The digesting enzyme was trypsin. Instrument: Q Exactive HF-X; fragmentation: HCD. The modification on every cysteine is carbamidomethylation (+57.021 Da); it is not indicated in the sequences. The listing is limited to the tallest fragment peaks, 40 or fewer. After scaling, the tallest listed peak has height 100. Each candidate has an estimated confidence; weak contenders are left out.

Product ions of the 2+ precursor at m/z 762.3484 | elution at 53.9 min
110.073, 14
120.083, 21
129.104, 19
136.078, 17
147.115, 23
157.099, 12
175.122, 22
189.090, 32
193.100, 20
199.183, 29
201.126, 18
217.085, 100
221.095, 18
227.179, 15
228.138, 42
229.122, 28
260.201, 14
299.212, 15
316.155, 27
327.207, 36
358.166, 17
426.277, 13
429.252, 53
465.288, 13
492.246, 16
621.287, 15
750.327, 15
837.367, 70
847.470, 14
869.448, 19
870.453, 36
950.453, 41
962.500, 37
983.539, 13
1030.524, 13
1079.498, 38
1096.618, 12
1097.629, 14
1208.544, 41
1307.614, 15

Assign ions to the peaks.
y1 at 175.12; a2 at 189.09; internal LS at 201.13; b2 at 217.09; internal EV at 229.12; b3 at 316.16; internal EVE at 358.17; y3 at 492.25; y4 at 621.29; y5 at 750.33; y6 at 837.37; y7 at 950.45; y8 at 1079.50; y9 at 1208.54; y10 at 1307.61

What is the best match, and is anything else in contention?
#1 SEVEELSEEWMR	99%
Apparently also in the isolation window: GVAVVIIPDDIPANK/2 at m/z 760.95, with y1 at 147.12; b2 at 157.10; b3 at 228.14; b4 at 327.21; b5 at 426.28; y4 at 429.25; y8 at 869.45